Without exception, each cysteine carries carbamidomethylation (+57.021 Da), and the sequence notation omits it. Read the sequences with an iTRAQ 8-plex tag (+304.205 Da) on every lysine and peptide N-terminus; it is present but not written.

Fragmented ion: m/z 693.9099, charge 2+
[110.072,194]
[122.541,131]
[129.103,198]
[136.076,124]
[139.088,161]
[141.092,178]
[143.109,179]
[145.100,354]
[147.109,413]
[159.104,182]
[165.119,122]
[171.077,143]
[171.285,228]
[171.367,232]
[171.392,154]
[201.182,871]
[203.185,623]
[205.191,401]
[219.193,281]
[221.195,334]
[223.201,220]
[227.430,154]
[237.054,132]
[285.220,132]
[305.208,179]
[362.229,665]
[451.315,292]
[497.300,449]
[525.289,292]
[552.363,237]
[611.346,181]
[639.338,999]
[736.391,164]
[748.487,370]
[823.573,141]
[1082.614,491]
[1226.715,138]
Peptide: GYNPVTK [98%]
Mods: only the fixed ones
Precursor mass error: -5.5 ppm
Backbone bonds with an ion: 6 of 6
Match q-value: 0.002
Source protein: Carboxypeptidase D (CPD, A0A452ETV6)
Protein positions: 848-854
Organism: Capra hircus
Observed mass: 1385.805 Da
Peak annotations:
639.338 → b3+
362.229 → b1+
497.300 → a2+
748.487 → y4+
451.315 → y1+
525.289 → b2+
552.363 → y2+
611.346 → a3+
736.391 → b4+
136.076 → imm Y

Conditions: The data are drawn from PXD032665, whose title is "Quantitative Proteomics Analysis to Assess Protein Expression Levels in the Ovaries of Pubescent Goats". The sample originates from Capra hircus. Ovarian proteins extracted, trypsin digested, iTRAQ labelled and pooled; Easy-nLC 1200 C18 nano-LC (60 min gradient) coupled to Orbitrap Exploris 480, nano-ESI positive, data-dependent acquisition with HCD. enzyme=trypsin.